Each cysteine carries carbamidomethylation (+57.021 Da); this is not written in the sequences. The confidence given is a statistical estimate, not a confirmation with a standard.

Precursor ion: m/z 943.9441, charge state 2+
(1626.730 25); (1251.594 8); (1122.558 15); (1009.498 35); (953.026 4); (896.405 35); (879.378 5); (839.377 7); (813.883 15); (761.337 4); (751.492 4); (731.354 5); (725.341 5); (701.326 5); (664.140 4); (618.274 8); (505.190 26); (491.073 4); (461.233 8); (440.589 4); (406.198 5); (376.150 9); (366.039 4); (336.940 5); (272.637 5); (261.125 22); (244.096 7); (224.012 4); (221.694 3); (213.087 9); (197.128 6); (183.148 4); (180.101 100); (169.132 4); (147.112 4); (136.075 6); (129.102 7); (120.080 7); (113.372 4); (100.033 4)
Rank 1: LM[Oxidation]PDYEILGNTYANEK, high, 99%
Modified residues: oxidation on M2; Elemental formula: C83H127N19O29S; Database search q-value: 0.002; Protein: Protein disulfide-isomerase 1 (pdi1, Q86IA3); Neutral mass: 1885.874 Da; Residues whose order the peaks leave open: L1-M2, P3-E6, T11-Y12, A13-E15
Identified fragments:
(1626.730 25) <unassigned>; (1251.594 8) <unassigned>; (1122.558 15) <y(10)+>; (1009.498 35) <y(9)+>; (953.026 4) <unassigned>; (896.405 35) <y(8)+>; (879.378 5) <y(8)-NH3+>; (839.377 7) <y(7)+>; (813.883 15) <y(14)++>; (761.337 4) <unassigned>; (751.492 4) <unassigned>; (731.354 5) <internal PDYEIL>; (725.341 5) <y(6)+>; (701.326 5) <unassigned>; (664.140 4) <unassigned>; (618.274 8) <internal PDYEI>; (505.190 26) <internal PDYE>; (491.073 4) <unassigned>; (461.233 8) <y(4)+>; (440.589 4) <unassigned>; (406.198 5) <internal YEI>; (376.150 9) <internal PDY>; (366.039 4) <unassigned>; (336.940 5) <unassigned>; (272.637 5) <unassigned>; (261.125 22) <b(2)+>; (244.096 7) <unassigned>; (224.012 4) <unassigned>; (221.694 3) <unassigned>; (213.087 9) <unassigned>; (197.128 6) <b(2)-CH4SO+>; (183.148 4) <unassigned>; (180.101 100) <unassigned>; (169.132 4) <unassigned>; (147.112 4) <y(1)+>; (136.075 6) <imm Y>; (129.102 7) <y(1)-H2O+>; (120.080 7) <unassigned>; (113.372 4) <unassigned>; (100.033 4) <unassigned>

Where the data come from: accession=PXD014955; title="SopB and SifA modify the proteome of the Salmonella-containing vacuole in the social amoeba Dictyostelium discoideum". Species listed for the study: Dictyostelium discoideum and Salmonella enterica subsp. enterica serovar Typhimurium str. 14028S. Cleaved with trypsin. Instrument used: Q Exactive. Fragmentation used: HCD.